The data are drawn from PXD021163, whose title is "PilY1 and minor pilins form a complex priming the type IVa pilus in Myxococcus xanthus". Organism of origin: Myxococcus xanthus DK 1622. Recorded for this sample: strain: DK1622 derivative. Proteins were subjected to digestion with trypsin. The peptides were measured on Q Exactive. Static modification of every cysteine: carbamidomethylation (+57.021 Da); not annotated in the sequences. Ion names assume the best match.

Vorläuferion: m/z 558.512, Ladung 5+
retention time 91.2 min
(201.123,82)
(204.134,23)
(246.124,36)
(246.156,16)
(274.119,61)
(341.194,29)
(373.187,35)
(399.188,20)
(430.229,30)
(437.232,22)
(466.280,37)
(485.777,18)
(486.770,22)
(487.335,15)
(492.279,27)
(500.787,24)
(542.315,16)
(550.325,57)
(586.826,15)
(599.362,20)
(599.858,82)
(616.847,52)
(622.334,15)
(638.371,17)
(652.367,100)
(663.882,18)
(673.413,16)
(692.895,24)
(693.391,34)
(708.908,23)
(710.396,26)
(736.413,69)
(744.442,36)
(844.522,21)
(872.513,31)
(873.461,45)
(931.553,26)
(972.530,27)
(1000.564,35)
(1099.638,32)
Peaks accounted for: y2 +GK = 204.134, y3 +H = 341.194, y6 +QQL = 710.396, y7 +Y = 873.461, y7++ = 437.232, y8 +V = 972.530, y8++ = 486.770, y10++ +SI = 586.826, b7 = 844.522, b8 +S = 931.553, b8++ = 466.280, b11++ +PFG = 616.847, b12++ +A = 652.367, b13++ +L = 708.908, b14++ +A = 744.442, b20+++ = 736.413, internal SI = 201.123, internal PFGA = 373.187
Call: LQVRPLHSPFGALAESIVYQQLHGK, probability 99%
Modified residues: none
Elemental formula: C128H202N36O34
Cleavages seen: 13 of 24
Source protein: DNA-3-methyladenine glycosylase II (MXAN_1556, Q1DC15)
Order taken from the database: L1-H7, P9-G11, S16-I17, Q21-L22, G24-K25